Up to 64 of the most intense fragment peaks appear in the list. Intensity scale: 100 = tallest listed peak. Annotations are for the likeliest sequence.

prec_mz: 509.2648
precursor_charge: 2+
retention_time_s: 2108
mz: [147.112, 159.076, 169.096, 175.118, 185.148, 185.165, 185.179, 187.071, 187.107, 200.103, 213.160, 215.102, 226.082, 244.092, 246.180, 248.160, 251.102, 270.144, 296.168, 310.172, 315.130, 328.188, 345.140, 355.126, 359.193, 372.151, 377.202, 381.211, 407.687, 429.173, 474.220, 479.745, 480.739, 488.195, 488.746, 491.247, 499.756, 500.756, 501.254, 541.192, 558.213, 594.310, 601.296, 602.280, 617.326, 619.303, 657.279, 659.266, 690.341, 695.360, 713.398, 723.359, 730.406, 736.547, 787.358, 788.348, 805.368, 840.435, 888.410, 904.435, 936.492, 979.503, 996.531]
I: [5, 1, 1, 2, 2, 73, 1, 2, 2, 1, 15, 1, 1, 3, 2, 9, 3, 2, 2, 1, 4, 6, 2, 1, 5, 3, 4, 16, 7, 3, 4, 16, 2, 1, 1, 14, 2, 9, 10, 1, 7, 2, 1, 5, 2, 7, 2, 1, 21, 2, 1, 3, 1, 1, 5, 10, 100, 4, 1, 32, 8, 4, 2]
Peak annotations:
  147.112 y1 +K
  248.160 y2 +T
  377.202 y3 +E
  491.247 y4 +N
  619.303 y5 +Q
  690.341 y6 +A
  805.368 y7 +D
  904.435 y8 +V
  213.160 b2 +IV
  328.188 b3 +D
  359.193 y3-18
  474.220 y4-17
  601.296 y5-18
  602.280 y5-17
  787.358 y7-18
  788.348 y7-17
  310.172 b3-18
  381.211 b4-18
  185.165 a2
  159.076 DA-28 internal
  187.071 DA internal
  187.107 VD-28 internal
  200.103 AQ internal
  215.102 VD internal
  226.082 NE-18 internal
  244.092 NE internal
  315.130 DAQ internal
  345.140 NET internal
  372.151 QNE internal
  429.173 DAQN internal
Plausible peptides:
- IVDAQNETK, probability 0.99
Mods: none
Error: +1.2 ppm
Share of listed intensity explained: 78%
Bond coverage: 8 of 8
From protein: FHA domain-containing protein (B9G79_15955, A0A1Z3NBW1)
Location: 146-154

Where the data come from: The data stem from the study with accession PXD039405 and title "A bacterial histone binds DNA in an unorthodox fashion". Sample details: organism: Bdellovibrio bacteriovorus; material: cells; extract: whole cell extract; method: Q Exactive, HCD, 120 min gradient. Proteins were digested with trypsin. MS2 fragmentation method: HCD.